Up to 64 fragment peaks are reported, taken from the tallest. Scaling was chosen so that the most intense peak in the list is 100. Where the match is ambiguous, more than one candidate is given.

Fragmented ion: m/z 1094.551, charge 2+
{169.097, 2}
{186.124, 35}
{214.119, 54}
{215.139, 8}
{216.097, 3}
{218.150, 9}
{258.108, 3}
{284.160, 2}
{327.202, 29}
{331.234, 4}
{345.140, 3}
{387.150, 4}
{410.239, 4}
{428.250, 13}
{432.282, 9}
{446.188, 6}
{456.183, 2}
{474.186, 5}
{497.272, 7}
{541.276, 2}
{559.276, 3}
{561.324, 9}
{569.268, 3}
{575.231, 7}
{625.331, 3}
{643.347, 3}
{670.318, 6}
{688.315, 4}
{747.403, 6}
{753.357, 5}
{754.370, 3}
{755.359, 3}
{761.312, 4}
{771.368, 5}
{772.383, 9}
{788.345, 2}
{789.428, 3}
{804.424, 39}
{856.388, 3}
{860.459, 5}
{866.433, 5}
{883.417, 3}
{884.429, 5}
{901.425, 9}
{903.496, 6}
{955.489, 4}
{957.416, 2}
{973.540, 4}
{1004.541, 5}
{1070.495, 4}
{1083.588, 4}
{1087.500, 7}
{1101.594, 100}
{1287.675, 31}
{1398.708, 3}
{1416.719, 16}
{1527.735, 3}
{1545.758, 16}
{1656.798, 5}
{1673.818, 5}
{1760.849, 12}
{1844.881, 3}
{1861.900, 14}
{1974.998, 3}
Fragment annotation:
- 186.124: a2
- 214.119: b2
- 215.139: internal-IT
- 216.097: internal-SQ
- 218.150: y2
- 258.108: internal-QE
- 327.202: b3
- 331.234: y3
- 345.140: internal-SQE
- 387.150: internal-QEE
- 410.239: b4-H2O
- 428.250: b4
- 432.282: y4
- 446.188: internal-TSQE
- 474.186: internal-SQEE
- 497.272: b5-H2O
- 541.276: internal-PTVGW
- 561.324: y5
- 625.331: b6-H2O
- 643.347: b6
- 670.318: internal-PTVGWE
- 747.403: y6
- 754.370: b7-H2O
- 755.359: b7-NH3
- 772.383: b7
- 804.424: y7
- 883.417: b8-H2O
- 901.425: b8
- 903.496: y8
- 1004.541: y9
- 1083.588: y10-H2O
- 1087.500: b9
- 1101.594: y10
- 1287.675: y11
- 1398.708: y12-H2O
- 1416.719: y12
- 1527.735: y13-H2O
- 1545.758: y13
- 1656.798: y14-NH3
- 1673.818: y14
- 1760.849: y15
- 1844.881: y16-NH3
- 1861.900: y16
ID: NVITSQEEWPTVGWETIAK
Confidence: 99%
Monoisotopic mass: 2187.0848 Da; Source protein: Periplasmic binding protein (Pden_1362, A1B1R9); Organism: Paracoccus denitrificans; Observed mass: 2187.087 Da

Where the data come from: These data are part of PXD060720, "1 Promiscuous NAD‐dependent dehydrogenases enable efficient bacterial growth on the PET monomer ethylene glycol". Taxonomy: Paracoccus denitrificans SD1. Conditions of this sample: material: cells. The enzyme used for digestion was trypsin. Run on Orbitrap Exploris 480, fragmented with HCD.